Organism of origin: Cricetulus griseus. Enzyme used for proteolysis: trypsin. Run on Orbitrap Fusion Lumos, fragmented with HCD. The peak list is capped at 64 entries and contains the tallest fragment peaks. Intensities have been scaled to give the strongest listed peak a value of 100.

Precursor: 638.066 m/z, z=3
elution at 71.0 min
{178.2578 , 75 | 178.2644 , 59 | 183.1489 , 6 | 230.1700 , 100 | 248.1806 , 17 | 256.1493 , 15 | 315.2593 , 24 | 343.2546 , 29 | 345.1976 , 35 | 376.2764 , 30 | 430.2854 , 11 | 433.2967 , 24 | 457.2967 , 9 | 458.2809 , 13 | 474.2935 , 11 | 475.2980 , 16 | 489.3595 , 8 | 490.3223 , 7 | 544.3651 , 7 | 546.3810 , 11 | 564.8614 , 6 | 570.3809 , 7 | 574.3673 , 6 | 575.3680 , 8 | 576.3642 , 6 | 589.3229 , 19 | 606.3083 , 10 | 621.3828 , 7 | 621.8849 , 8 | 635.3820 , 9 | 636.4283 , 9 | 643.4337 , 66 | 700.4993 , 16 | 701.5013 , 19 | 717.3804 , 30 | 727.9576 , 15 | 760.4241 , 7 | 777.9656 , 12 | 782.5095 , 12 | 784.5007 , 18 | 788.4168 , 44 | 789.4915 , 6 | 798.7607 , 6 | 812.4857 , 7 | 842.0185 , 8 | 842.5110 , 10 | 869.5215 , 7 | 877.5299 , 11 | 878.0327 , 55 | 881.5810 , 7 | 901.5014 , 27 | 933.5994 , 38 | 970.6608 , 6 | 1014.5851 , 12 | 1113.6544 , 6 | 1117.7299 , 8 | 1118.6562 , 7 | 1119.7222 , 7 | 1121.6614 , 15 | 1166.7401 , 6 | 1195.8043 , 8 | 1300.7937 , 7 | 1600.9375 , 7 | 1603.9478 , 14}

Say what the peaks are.
y1 = 376.28; y2 = 433.30; y3 = 546.38; y4 = 643.43; y9 = 1195.80; y11++ = 727.96; y12++ = 784.50; b1 = 345.20; b2 = 458.28; b3 = 589.32; b4 = 717.38; b5 = 788.42; b6 = 901.50; b7 = 1014.59; b8 = 1113.65; b9++ = 635.38; y5-NH3 = 782.51; y6-NH3 = 881.58; a2 = 430.29; a5 = 760.42; cleaved tag = 230.17

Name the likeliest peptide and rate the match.
[TMT6plex]-DIMQALLVRPLGK[TMT6plex], probability 99%

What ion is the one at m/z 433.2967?
Ion y2 is the peak at m/z 433.2967: the last 2 residues (GK), charge 1+.

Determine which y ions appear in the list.
y1, y2, y3, y4, y9, y11 and y12.

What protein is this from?
Telomeric repeat-binding factor 2 (Terf2, A0A9J7FJP0), residues 123 to 135; it is shared, with other genes numbering 3.

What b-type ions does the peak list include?
b1, b2, b3, b4, b5, b6, b7, b8 and b9.